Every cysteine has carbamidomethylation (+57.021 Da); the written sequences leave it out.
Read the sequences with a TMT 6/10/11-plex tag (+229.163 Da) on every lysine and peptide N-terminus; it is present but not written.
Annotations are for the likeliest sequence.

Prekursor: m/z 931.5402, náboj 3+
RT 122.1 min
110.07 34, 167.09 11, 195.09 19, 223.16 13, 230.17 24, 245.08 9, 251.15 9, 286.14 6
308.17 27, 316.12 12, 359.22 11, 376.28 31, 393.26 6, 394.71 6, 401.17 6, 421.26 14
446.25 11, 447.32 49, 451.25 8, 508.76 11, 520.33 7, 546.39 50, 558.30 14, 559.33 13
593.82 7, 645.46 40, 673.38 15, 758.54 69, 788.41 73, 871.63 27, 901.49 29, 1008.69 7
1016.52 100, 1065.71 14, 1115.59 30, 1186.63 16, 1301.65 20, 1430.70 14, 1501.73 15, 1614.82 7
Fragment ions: y(1) 376.28 | y(2) 447.32 | y(3) 546.39 | y(4) 645.46 | y(5) 758.54 | y(6) 871.63 | y(7) 1008.69 | y(8) 1065.71 | b(1) 359.22 | b(2) 446.25 | b(3) 559.33 | b(4) 673.38 | b(5) 788.41 | b(6) 901.49 | b(7) 1016.52 | b(8) 1115.59 | b(9) 1186.63 | b(10) 1301.65 | b(11) 1430.70 | b(12) 1501.73 | b(13) 1614.82 | GH-CO internal 167.09 | GH internal 195.09 | HI-CO internal 223.16 | DE internal 245.08 | HI internal 251.15 | DVA internal 286.14 | LGH internal 308.17 | ADE internal 316.12 | DVAD internal 401.17 | LLGH internal 421.26 | immonium H 110.07 | tag ion 230.17
Proposed sequence: ESLNDIDVADEALLGHILVVAK
P(correct): 99%
PTMs: only the fixed ones | Molecular formula: C119[13C]8H212N28[15N]2O39 | Precursor mass error: +9.0 ppm | Share of listed intensity explained: 93% | Protein match: Histidine triad (HIT) protein (Dhaf_4293, B8FUM8) | Position in protein: 48-69 | Organism: Desulfitobacterium hafniense | Order not fixed by the main ion series: none

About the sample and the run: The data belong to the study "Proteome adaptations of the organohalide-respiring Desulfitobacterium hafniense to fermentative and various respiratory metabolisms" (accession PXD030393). Species sampled: Desulfitobacterium hafniense DCB-2. The sample: strain: DCB-2; material: cells; extract: OFF-Gel peptide fraction; fraction: 01. Proteins were cut into peptides with trypsin. The measurements used Orbitrap Fusion Lumos as the mass spectrometer and HCD for fragmentation.